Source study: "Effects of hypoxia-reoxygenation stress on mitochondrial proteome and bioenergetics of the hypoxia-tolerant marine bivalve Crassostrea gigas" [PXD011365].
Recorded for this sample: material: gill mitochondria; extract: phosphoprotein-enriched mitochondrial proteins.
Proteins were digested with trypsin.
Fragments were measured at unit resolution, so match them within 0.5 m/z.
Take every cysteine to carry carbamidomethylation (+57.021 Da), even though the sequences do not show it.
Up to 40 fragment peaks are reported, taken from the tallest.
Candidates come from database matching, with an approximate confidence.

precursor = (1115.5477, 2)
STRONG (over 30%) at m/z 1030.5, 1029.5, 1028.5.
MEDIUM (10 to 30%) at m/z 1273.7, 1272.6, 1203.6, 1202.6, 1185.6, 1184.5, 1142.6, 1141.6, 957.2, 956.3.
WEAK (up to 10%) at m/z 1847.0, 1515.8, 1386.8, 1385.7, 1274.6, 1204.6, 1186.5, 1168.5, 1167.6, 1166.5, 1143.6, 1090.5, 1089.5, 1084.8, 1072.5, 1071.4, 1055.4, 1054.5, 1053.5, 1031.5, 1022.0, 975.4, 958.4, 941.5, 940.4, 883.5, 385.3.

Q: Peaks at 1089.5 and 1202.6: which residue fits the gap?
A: Gap of 113.1 observed, consistent with residue mass 113.1 for leucine or isoleucine (L/I).

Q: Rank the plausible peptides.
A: STMPLDAEIMIPSECGLPLR [99%]

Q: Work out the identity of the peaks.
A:
y9+: 1028.5
b11-NH3+: 1185.6
y11+: 1272.6
y10+: 1141.6
b11-H2O+: 1184.5
y17++: 956.3
b11+: 1202.6
b11+ isotope: 1203.6
b10+: 1089.5
b10-H2O+: 1071.4
b10+ isotope: 1090.5
b13+: 1386.8
y18++: 1022.0
b11-NH3+ isotope: 1186.5
b9-H2O+: 940.4
b14+: 1515.8
b9+: 958.4
y3+: 385.3
y12+: 1385.7

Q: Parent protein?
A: Vitellogenin (A0A8W8LNZ3), residues 912 to 931 (not unique: other genes encoding it, 1).

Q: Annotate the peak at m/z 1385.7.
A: Ion y12+ is the peak at m/z 1385.7: the last 12 residues (IMIPSECGLPLR), charge 1+.